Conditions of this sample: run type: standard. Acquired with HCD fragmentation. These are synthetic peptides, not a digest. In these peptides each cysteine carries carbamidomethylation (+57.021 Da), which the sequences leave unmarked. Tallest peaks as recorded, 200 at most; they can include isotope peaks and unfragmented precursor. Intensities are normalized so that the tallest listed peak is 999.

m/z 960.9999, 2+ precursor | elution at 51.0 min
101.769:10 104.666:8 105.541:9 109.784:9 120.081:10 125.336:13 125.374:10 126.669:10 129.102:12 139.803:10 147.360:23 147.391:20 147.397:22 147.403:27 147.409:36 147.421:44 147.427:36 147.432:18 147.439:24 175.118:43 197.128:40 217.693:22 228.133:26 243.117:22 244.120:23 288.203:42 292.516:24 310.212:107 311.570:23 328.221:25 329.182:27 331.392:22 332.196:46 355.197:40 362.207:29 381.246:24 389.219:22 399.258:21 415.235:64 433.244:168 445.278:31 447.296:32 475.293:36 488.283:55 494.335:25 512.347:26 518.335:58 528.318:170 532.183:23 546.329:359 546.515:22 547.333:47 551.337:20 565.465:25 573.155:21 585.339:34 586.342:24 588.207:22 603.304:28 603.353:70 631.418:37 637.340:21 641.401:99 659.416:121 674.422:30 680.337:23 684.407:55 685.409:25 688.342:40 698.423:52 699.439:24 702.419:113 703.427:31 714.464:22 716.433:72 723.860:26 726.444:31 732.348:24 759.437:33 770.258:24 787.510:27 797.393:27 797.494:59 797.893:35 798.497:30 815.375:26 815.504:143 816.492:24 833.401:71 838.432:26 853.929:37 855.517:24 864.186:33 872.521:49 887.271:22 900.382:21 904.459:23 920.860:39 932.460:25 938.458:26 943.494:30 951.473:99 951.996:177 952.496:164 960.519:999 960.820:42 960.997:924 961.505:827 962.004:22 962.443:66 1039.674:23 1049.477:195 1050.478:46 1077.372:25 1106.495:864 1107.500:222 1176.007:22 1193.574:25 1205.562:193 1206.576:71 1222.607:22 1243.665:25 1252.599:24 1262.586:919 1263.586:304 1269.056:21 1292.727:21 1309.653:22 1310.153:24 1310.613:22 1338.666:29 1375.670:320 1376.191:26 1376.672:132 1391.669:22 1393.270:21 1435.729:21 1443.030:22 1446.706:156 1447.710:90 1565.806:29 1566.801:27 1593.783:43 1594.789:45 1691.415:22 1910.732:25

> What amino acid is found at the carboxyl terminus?
The residue is arginine (R).

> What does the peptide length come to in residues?
18 residues in total.

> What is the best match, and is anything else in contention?
ITLFAIGVGSETEDAELR
Assignment confidence: 0.99
Not ruled out: n/a

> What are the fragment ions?
175.118 -> y1, 288.203 -> y2, 488.283 -> y4, 603.304 -> y5, 732.348 -> y6, 833.401 -> y7, 1049.477 -> y9, 1106.495 -> y10, 1205.562 -> y11, 1262.586 -> y12, 1375.670 -> y13, 688.342 -> y13++, 1446.706 -> y14, 723.860 -> y14++, 1593.783 -> y15, 797.393 -> y15++, 853.929 -> y16++, 904.459 -> y17++, 328.221 -> b3, 475.293 -> b4, 546.329 -> b5, 659.416 -> b6, 716.433 -> b7, 815.504 -> b8, 872.521 -> b9, 197.128 -> b2-H2O, 310.212 -> b3-H2O, 528.318 -> b5-H2O, 641.401 -> b6-H2O, 698.423 -> b7-H2O, 797.494 -> b8-H2O, 447.296 -> a4, 518.335 -> a5, 631.418 -> a6, 787.510 -> a8, 951.996 -> precursor-H2O++, 960.997 -> precursor++, 332.196 -> internal LFA, 362.207 -> internal TLF, 389.219 -> internal FAIG, 433.244 -> internal TLFA, 445.278 -> internal LFAI, 120.081 -> Imm-F, 547.333 -> b5 M+1, 797.893 -> y15++ M+1, 798.497 -> b8-H2O M+1, 952.496 -> precursor-H2O++ M+1, 961.505 -> precursor++ M+1, 962.004 -> precursor++ M+2, 1050.478 -> y9 M+1, 1107.500 -> y10 M+1, 1263.586 -> y12 M+1, 1376.672 -> y13 M+1, 1447.710 -> y14 M+1, 1594.789 -> y15 M+1

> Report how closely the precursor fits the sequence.
From the calculated m/z, 960.9993, an error of +0.6 ppm follows.

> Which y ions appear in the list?
y1, y2, y4, y5, y6, y7, y9, y10, y11, y12, y13, y14, y15, y16 and y17.

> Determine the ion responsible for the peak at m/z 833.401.
m/z 833.401 represents y7, namely the last 7 residues (TEDAELR), charge 1+.